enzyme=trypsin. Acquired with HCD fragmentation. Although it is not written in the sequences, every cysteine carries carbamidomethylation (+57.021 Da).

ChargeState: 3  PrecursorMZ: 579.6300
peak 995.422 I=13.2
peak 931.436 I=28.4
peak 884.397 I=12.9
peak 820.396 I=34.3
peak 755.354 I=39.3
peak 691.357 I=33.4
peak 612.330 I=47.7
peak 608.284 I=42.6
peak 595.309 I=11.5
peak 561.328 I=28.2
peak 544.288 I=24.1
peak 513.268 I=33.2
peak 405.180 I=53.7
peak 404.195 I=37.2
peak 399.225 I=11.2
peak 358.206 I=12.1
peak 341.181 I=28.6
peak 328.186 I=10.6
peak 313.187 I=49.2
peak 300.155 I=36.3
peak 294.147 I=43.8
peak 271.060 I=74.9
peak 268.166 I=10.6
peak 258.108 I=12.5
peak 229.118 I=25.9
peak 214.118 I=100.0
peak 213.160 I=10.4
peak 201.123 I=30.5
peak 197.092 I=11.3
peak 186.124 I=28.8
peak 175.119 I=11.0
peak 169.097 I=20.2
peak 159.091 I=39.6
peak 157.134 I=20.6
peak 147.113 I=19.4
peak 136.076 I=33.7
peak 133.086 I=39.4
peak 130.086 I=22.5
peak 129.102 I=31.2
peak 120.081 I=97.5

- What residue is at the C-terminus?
  Lysine, written K.

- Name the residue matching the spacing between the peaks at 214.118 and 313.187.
  The match is valine (V): gap 99.069, residue mass 99.068.

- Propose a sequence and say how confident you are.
  VNVVEALQEFWQM[Oxidation]K
Confidence: high, 90%
Close rivals: none close

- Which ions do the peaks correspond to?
  120.081: immonium F | 129.102: y1-H2O | 130.086: y1-NH3 | 147.113: y1 | 159.091: immonium W | 186.124: a2 | 197.092: b2-NH3 | 201.123: VE-CO internal | 214.118: b2 | 229.118: VE internal | 258.108: QE internal | 294.147: y2 | 300.155: VEA internal | 313.187: b3 | 328.186: VVE internal | 358.206: y3-CH4SO | 399.225: VVEA internal | 404.195: y3-H2O | 405.180: y3-NH3 | 544.288: y4-CH4SO | 595.309: b6-NH3 | 608.284: y4 | 612.330: b6 | 691.357: y5-CH4SO | 755.354: y5 | 820.396: y6-CH4SO | 884.397: y6 | 995.422: y7-NH3